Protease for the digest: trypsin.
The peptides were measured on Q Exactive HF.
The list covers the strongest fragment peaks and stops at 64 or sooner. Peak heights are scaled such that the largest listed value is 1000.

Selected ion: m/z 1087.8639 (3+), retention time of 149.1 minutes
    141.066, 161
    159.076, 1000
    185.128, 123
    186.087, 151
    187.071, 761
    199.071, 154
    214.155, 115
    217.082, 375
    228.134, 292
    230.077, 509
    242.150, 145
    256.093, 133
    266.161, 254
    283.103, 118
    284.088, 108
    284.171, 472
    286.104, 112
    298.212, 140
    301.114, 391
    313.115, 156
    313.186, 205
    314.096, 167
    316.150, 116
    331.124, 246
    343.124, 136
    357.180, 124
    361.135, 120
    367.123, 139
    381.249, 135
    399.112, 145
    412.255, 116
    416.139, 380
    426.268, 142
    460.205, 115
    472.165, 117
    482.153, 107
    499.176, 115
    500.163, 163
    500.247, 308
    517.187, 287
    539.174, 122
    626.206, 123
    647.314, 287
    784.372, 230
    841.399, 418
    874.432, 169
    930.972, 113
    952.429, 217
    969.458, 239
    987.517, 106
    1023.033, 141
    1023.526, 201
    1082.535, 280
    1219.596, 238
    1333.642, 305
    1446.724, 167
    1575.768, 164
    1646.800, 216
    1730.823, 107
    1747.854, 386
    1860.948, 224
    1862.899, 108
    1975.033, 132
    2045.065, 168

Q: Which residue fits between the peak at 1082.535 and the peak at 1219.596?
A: The spacing of 137.061 matches histidine (H), whose residue mass is 137.059.

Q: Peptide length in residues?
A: Residues: 30.

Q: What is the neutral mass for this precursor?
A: Take the m/z, subtract 1.00728, multiply what remains by 3, and you get 3260.570 Da.

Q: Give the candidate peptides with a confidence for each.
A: {"DANDTGSSEVQIALLTAEINHLQGHFSEHK": "confident"}

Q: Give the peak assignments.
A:
m/z 284.17: y(2)
m/z 500.25: y(4)
m/z 647.31: y(5)
m/z 784.37: y(6)
m/z 841.40: y(7)
m/z 969.46: y(8)
m/z 1082.54: y(9)
m/z 1219.60: y(10)
m/z 1333.64: y(11)
m/z 1446.72: y(12)
m/z 1575.77: y(13)
m/z 1646.80: y(14)
m/z 1747.85: y(15)
m/z 874.43: y(15)^2
m/z 1860.95: y(16)
m/z 930.97: y(16)^2
m/z 987.52: y(17)^2
m/z 2045.07: y(18)
m/z 1023.03: y(18)^2
m/z 187.07: b(2)
m/z 301.11: b(3)
m/z 416.14: b(4)
m/z 517.19: b(5)
m/z 266.16: y(2)-H2O
m/z 952.43: y(8)-NH3
m/z 1730.82: y(15)-NH3
m/z 283.10: b(3)-H2O
m/z 284.09: b(3)-NH3
m/z 399.11: b(4)-NH3
m/z 499.18: b(5)-H2O
m/z 500.16: b(5)-NH3
m/z 159.08: a(2)
m/z 185.13: IA internal
m/z 186.09: AN internal
m/z 199.07: DT-H2O internal
m/z 214.16: QI-CO internal
m/z 217.08: DT internal
m/z 228.13: VQ internal
m/z 230.08: ND internal
m/z 242.15: QI internal
m/z 298.21: IAL internal
m/z 313.12: NDT-H2O internal
m/z 313.19: QIA internal
m/z 316.15: SEV internal
m/z 331.12: NDT internal
m/z 357.18: EVQ internal
m/z 361.14: DTGS internal
m/z 412.26: VQIA internal
m/z 1023.53: y(18)^2 iso1

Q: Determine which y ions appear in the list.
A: y2, y4, y5, y6, y7, y8, y9, y10, y11, y12, y13, y14, y15, y16, y17 and y18.

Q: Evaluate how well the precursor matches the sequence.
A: Expected m/z 1087.8639; deviation 0.0 ppm.

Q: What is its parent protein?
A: Small ribosomal subunit protein uS15 (rpsO, B4F2C2, Proteus mirabilis), residues 18 to 47.